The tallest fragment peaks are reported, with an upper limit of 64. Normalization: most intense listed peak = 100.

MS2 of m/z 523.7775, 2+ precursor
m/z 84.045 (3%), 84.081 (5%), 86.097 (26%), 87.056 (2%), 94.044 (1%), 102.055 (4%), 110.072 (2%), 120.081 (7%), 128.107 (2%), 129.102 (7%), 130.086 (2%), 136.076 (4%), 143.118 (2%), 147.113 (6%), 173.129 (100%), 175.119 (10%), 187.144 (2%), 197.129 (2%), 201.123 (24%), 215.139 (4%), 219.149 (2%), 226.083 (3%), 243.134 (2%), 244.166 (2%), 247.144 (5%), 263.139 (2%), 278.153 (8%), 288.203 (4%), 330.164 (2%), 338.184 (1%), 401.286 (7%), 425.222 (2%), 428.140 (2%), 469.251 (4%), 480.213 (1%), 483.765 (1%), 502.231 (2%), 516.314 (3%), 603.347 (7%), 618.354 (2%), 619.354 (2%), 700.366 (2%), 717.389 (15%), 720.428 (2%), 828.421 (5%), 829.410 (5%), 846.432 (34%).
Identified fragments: 84.045 -> immonium E-18, 86.097 -> immonium L/I, 87.056 -> immonium N, 102.055 -> immonium E, 173.129 -> a2, 175.119 -> y1, 201.123 -> b2, 215.139 -> internal IE-28, 243.134 -> internal IE, 288.203 -> y2, 330.164 -> b3, 401.286 -> y3, 516.314 -> y4, 603.347 -> y5, 700.366 -> y6-17, 717.389 -> y6, 828.421 -> y7-18, 829.410 -> y7-17, 846.432 -> y7
Peptide call: SIENSDLLR [confident, 99%]
Calculated mass: 1045.5404 Da
Intensity explained: 76%
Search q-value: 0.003
Protein: Myosin heavy chain, muscle (PSYICH_LOCUS1747, A0A9P0CBR1)
Cleavage: one end was not made by the enzyme
Residues the ladder does not order: S1-I2

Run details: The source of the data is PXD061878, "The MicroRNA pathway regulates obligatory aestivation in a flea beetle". The sample material stems from Psylliodes chrysocephalus. Digest: trypsin. Precursors were fragmented using HCD; instrument: Q Exactive.